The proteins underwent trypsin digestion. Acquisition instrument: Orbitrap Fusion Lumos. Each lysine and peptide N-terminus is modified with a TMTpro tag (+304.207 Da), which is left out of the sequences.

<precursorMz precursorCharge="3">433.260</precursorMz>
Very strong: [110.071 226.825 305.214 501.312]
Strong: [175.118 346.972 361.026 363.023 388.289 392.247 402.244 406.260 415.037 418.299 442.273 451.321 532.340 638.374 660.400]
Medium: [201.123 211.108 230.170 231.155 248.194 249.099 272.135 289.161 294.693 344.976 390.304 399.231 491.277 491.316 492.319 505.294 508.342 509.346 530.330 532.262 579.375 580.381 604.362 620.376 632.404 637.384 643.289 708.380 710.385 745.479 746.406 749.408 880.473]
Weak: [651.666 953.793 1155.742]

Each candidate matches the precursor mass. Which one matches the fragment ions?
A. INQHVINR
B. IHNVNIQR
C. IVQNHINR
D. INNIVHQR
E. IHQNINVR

A. The matched b and y ions number 10 for A, 3 for B, 5 for C, 4 for D and 5 for E.

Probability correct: 99%
Ion assignments: 110.071: H immonium | 175.118: y(1) | 272.135: y(2)-NH3 | 289.161: y(2) | 305.214: whole tag | 390.304: a(1) | 399.231: b(4)++ | 402.244: y(3) | 418.299: b(1) | 501.312: y(4) | 532.340: b(2) | 632.404: a(3) | 638.374: y(5) | 660.400: b(3) | 749.408: y(6)-NH3 | 880.473: y(7)